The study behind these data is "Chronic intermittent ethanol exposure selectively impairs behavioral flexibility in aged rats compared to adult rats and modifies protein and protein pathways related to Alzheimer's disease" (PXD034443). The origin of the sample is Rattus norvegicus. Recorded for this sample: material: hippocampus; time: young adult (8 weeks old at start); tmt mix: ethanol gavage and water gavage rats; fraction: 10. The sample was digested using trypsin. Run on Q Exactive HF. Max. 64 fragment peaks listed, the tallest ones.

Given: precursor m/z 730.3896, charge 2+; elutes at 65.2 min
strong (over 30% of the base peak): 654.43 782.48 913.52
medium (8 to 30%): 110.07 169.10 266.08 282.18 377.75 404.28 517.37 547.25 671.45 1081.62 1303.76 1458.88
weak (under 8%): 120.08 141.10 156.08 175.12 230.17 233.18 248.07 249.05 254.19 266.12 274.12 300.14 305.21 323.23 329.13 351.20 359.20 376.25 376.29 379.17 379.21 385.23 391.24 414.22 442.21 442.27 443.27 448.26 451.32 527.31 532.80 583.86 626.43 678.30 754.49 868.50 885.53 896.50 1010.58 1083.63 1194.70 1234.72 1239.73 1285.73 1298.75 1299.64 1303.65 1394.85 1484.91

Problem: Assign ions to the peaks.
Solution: 266.08: y2 | 379.17: y3 | 547.25: y5 | 678.30: y6 | 404.28: b1 | 517.37: b2 | 654.43: b3 | 782.48: b4 | 913.52: b5 | 1010.58: b6 | 1081.62: b7 | 1194.70: b8 | 248.07: y2-H2O | 896.50: b5-NH3 | 448.26: b5-H2O++ | 532.80: b7-NH3++ | 376.29: a1 | 626.43: a3 | 754.49: a4 | 885.53: a5 | 141.10: int PA-CO | 169.10: int PA | 266.12: int HQ | 274.12: int LC(+57.02) | 282.18: int PAL | 300.14: int MPA | 379.21: int LHQ | 442.21: int PALC(+57.02) | 110.07: immonium H | 305.21: tag ion

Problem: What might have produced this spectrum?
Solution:
1. (+304.21)-VLHQMPALC(+57.02)S: 0.99

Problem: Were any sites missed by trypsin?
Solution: No site was missed.

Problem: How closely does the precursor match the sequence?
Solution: The deviation from the calculated m/z of 730.3897 is -0.1 ppm.